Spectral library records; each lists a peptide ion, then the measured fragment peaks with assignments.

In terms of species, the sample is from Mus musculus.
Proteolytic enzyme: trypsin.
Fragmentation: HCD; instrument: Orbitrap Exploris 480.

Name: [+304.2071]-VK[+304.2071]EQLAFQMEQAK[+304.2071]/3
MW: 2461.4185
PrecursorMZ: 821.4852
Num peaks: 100
120.08 27 immonium F
122.07 9
136.08 17
138.07 23
159.09 14
164.05 11
175.12 58
179.17 8
207.13 9
230.17 75
232.18 12
233.18 31
235.12 13
245.13 7
272.17 19
303.18 10
305.22 47 cleaved tag
362.24 27
388.29 27
404.29 16 b1
418.30 20
447.33 10
451.32 99 y1
475.32 33
521.32 7
522.32 8
522.36 32 y2
531.39 8
533.35 7
547.35 24 b4(2+)
579.38 10
603.89 26 b5(2+)
622.39 15
623.40 19
630.46 9
639.41 31 b6(2+)
650.42 16 y3
676.44 81
677.44 100
693.88 14
694.38 30
712.95 16 b7(2+)
721.46 7
723.44 9
751.44 35
752.44 56
774.46 7
776.98 12 b8(2+)
777.48 16 b8(2+) iso1
779.46 19 y4
790.48 24
791.48 34
804.41 8
812.98 20
823.51 8
850.50 20
851.51 36
864.50 7
890.55 10
907.52 11
910.51 19 y5
937.56 8
938.56 11
964.55 21
965.55 57
966.55 70
994.51 7
1038.56 7 y6
1051.60 10
1052.60 17
1059.53 10
1122.06 8
1122.56 23
1151.66 9
1153.66 8
1154.17 13
1154.56 7
1166.66 7
1167.66 10
1185.63 9 y7
1190.67 8
1191.67 12
1225.61 7
1227.61 7
1256.68 7 y8
1257.68 7 y8 iso1
1286.71 11
1412.82 8
1413.82 9
1463.84 10
1464.85 13
1465.84 17
1467.85 15
1468.85 15
1469.85 17
1480.85 25
1481.85 38
1484.86 44
1485.86 62
1486.86 79
Confidence: 99%

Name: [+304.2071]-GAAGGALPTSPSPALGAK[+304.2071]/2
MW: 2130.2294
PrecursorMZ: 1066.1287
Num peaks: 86
120.08 6
138.06 5
142.32 2
151.11 2
158.05 2
158.09 3
165.86 2
168.45 2
170.84 2
175.12 24
186.03 2
193.14 2
204.09 3
226.56 3
230.17 16
230.20 2
232.18 4
233.18 9
305.22 14 cleaved tag
311.62 3
312.17 6
329.20 100
362.24 9 b1
404.29 3
418.30 9
433.28 5 b2
442.28 3
451.32 23 y1
493.28 12
504.31 7 b3
513.32 4
517.37 6
522.36 5 y2
579.38 17 y3
598.30 10
599.80 2
618.36 8 b5
652.40 5
661.40 7 a6
663.35 5
689.39 38 b6
692.47 7 y4
766.12 2
774.49 6 a7
782.43 7
802.39 5
802.48 39 b7
810.42 11
824.49 5
860.56 16 y6
922.50 3
958.17 6
958.50 7
958.83 4
959.61 3
977.57 5
992.58 15
1020.38 2
1022.51 4
1032.04 3
1032.46 2
1041.61 2
1044.65 17 y8
1045.10 7
1052.53 2
1057.12 3 p-H2O(2+)
1069.60 4 b10-H2O
1087.61 4 b10
1092.61 3
1097.62 4
1124.10 4
1131.68 6 y9
1240.63 2
1272.65 4
1273.15 7
1329.78 19 y11
1331.40 2
1356.18 4
1465.78 3
1512.77 3
1528.48 3
1552.88 3 b15
1593.87 2
1734.89 5
1872.14 3
1976.13 4
Confidence: 99%

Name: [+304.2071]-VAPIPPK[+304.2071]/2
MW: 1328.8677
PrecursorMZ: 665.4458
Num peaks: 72
120.08 1
136.08 2
169.10 1 internal-AP
175.12 2
179.17 1
183.15 2 internal-PI-CO
211.15 3 internal-PI
230.17 10
232.18 4
233.18 6
233.19 1
305.22 12 cleaved tag
322.24 1
323.22 2
341.22 1
345.23 1
376.29 16 a1
388.29 3
404.29 36 b1
405.28 2
416.27 2
418.30 2
433.28 10
447.33 2 a2
451.32 31 y1
475.32 32 b2
484.29 3
485.29 3
487.30 2
489.31 2
490.31 4
504.31 13
534.31 2
540.33 1
548.38 19 y2
572.38 9 b3
586.88 2
591.88 1
598.39 2
600.88 3
607.36 4
627.42 3 y3-H2O
635.35 14
644.43 2
645.43 100 y3
651.40 5
657.47 14 a4
671.42 1
685.46 29 b4
695.45 23
758.51 3 y4
826.49 4
855.57 5 y5
879.48 1
897.53 3
926.60 4 y6
1025.59 1
1140.67 1
1141.66 1
1144.68 2
1145.68 2
1146.68 3
1167.66 2
1168.66 7
1168.75 3
1169.66 8
1169.75 4
1172.67 4
1172.76 2
1174.68 5
1174.76 2
1175.68 5
Confidence: 85%
Other possibilities: [+304.2071]-VAPLPPK[+304.2071] (10%)

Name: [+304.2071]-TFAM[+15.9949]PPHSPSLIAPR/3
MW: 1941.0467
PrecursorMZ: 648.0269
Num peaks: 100
120.08 8 immonium F
138.06 3
140.08 3
167.12 4 internal-PP-CO
175.12 10 y1
179.09 3
195.11 4 internal-PP
207.13 11 internal-PH-CO
212.14 3
225.10 9 internal-HS
230.17 6
233.18 3
235.12 18 internal-PH
245.10 3 internal-M[+15.9949]P
255.15 18 y2-NH3
272.17 10 y2
298.18 7 internal-PSL
304.18 14
305.22 5 cleaved tag
312.69 7
322.15 3 internal-PHS
326.18 7 y3-NH3
332.17 4 internal-PPH
343.21 9 y3
354.21 7
386.21 11
388.74 3
391.21 3
402.74 2
406.26 15 b1
411.26 4 internal-PSLI
418.30 8
419.21 5 internal-PPHS
451.32 7
454.31 3
455.27 5
456.30 7 y4
480.28 8 y9-H2O(2+)
489.28 9 y9(2+)
505.79 6
519.79 3
525.34 9 a2
528.79 3
528.81 3 y10-H2O(2+)
535.33 3 b2-H2O
537.79 5
537.81 4 y10(2+)
549.31 3
549.34 10
551.79 6 b7(2+)
552.37 4
553.33 38 b2
563.31 3
569.33 2
569.38 5 y5
577.33 5 y11-H2O(2+)
577.38 3
581.31 8
586.30 3 b8-H2O(2+)
586.34 26 y11(2+)
595.31 7 b8(2+)
596.38 7 a3
620.42 3
620.69 2
623.37 5
624.37 93 b3
626.69 2 p-CH4SO(3+)
627.03 5 p-CH4SO(3+) iso1
656.41 7 y6
679.41 4
680.38 3
687.85 3
706.40 3
707.41 50 b4-CH4SO
729.89 4
734.89 4 b11-H2O(2+)
735.45 3 y7-H2O
736.44 3 y7-NH3
743.89 4 b11(2+)
753.47 100 y7
770.41 3
771.41 45 b4
803.44 3
810.49 4
822.49 9 y8-H2O
840.50 68 y8
858.97 3
859.47 3
861.48 3
861.98 4
900.50 4
959.55 4 y9-H2O
977.56 30 y9
1056.60 4 y10-H2O
1074.61 53 y10
1153.65 6 y11-H2O
1154.65 6 y11-H2O iso1
1171.67 61 y11
1254.70 6 y12-CH4SO
1325.75 4 y13-CH4SO
Confidence: 99%

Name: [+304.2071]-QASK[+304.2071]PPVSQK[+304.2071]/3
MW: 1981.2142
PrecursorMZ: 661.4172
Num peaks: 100
120.05 5
136.08 15
143.12 5
146.06 20
158.09 7
174.06 49
175.12 29
179.17 6
197.13 6
198.08 7
202.05 34
230.17 16
232.18 15
233.18 24
245.09 8
248.20 7
272.17 5
273.09 6
288.21 8
291.10 6
305.22 22 cleaved tag
308.13 7
321.21 7
388.29 16
430.22 11
431.77 5 y5(2+)
433.28 23 b1
451.32 30 y1
461.31 7
465.74 10
468.28 6
469.28 6
480.30 14 y6(2+)
498.33 11
501.76 5
502.26 15
504.32 14 b2
510.92 6
512.33 37 b4(2+)
514.27 7
517.26 9
520.31 11
521.80 7
533.81 6
559.61 6
565.81 23
568.29 8
573.82 8
579.38 12 y2
582.32 8
590.84 15
591.35 16 b3
592.28 8
606.75 6
608.37 8
609.33 8
633.34 14
636.30 17
644.92 7
652.85 17
666.42 27 y3
679.31 12
681.36 6
696.45 5 y7(2+)
703.37 17
759.92 10
766.47 7 b9(2+)
774.88 15
775.49 8 y9(2+)
781.43 5
798.45 14
799.45 32
817.43 9
839.52 10
844.51 5
845.51 6 y5-NH3
856.95 6
859.43 15
862.53 19 y5
863.51 26
865.52 10
865.96 5
894.47 14
903.05 8
911.06 27
911.55 58
953.94 5
954.44 13
959.59 100 y6
1023.66 11 b4
1048.45 12
1168.69 7
1308.76 6
1643.94 6
1659.96 13
1660.97 16
1661.97 26
1665.98 6
1852.92 6
1984.12 6
Confidence: 99%